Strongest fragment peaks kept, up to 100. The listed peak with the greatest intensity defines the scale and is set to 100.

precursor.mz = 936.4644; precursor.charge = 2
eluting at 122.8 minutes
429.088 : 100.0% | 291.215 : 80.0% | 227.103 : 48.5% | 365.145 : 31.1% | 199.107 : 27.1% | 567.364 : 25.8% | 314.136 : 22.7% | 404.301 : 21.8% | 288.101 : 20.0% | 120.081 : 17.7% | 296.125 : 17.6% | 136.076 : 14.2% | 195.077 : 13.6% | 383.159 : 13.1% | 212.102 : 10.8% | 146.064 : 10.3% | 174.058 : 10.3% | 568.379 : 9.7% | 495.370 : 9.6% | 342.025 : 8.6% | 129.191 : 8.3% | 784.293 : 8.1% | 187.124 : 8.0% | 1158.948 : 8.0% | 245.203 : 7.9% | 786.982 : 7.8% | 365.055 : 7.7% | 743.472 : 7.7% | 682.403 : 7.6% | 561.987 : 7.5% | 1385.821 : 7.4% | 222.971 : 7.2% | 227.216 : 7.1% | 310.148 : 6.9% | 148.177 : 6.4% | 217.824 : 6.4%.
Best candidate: (ac)-MNPESSIFIEDYLK(itraq4)
Estimated probability: 0.90
Calculated monoisotopic mass: 1870.9145 Da
Precursor mass error: -0.1 ppm
Share of listed intensity explained: 38%
Cleavages seen: 5 of 13
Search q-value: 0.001
Source protein: Apolipoprotein L2 (APOL2, Q9BQE5)
Position in protein: 1-14
Order not shown by the fragments: P3-D11
What each peak is: 120.081 (F immonium), 136.076 (Y immonium), 146.064 (a1), 174.058 (b1), 288.101 (b2), 291.215 (y1), 296.125 (PES-H2O internal), 314.136 (PES internal), 404.301 (y2), 567.364 (y3)

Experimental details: The sample material stems from Homo sapiens. Sample details: strain: HCT116; material: cells; health: colorectal cancer; itraq mix: metastatic clone (116, 117) vs non-metastatic parent clone (114, 115). Enzyme: trypsin. Instrument of acquisition: LTQ Orbitrap Velos.